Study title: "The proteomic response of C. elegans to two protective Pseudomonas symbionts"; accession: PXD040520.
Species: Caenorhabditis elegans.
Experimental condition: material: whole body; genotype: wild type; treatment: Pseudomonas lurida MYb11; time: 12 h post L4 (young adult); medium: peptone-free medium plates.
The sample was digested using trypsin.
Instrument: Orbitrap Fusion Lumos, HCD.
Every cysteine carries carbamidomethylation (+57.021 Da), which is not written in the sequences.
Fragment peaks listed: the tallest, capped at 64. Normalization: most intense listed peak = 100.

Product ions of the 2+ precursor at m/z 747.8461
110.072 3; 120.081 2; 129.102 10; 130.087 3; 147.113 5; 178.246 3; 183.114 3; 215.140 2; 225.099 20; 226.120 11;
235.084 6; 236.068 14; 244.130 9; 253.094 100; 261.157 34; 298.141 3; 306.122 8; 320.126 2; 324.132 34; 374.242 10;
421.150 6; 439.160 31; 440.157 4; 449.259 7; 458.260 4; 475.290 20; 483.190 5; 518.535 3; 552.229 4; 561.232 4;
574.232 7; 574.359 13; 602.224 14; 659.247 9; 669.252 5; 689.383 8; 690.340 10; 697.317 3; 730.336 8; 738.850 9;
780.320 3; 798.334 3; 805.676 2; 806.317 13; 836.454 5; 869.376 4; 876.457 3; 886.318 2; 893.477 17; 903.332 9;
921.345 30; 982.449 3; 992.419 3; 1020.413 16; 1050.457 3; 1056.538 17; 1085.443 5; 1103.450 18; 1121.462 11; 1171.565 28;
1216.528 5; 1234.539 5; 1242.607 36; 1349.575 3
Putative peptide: DHADYGFDVTLNK
Match confidence: very high, 99%
Runners-up: none
Modifications: none | Formula: C66H95N17O23 | Error: -0.7 ppm | Bonds covered: 12 of 12 | Neutral mass: 1493.678 Da
What each peak is:
147.113  y1+ +K
261.157  y2+ +N
374.242  y3+ +L
475.290  y4+ +T
574.359  y5+ +V
689.383  y6+ +D
836.454  y7+ +F
893.477  y8+ +G
1056.538  y9+ +Y
1171.565  y10+ +D
1242.607  y11+ +A
690.340  y12++ +H
253.094  b2+ +DH
324.132  b3+ +A
439.160  b4+ +D
602.224  b5+ +Y
659.247  b6+ +G
806.317  b7+ +F
921.345  b8+ +D
1020.413  b9+ +V
1121.462  b10+ +T
561.232  b10++
1234.539  b11+ +L
129.102  y1-H2O+
130.087  y1-NH3+
244.130  y2-NH3+
458.260  y4-NH3+
876.457  y8-NH3+
235.084  b2-H2O+
306.122  b3-H2O+
421.150  b4-H2O+
903.332  b8-H2O+
1103.450  b10-H2O+
552.229  b10-H2O++
1216.528  b11-H2O+
225.099  a2+
574.232  a5+
992.419  a9+
738.850  parent-H2O++
215.140  int. TL
320.126  int. GFD
483.190  int. DYGF
110.072  Imm-H
120.081  Imm-F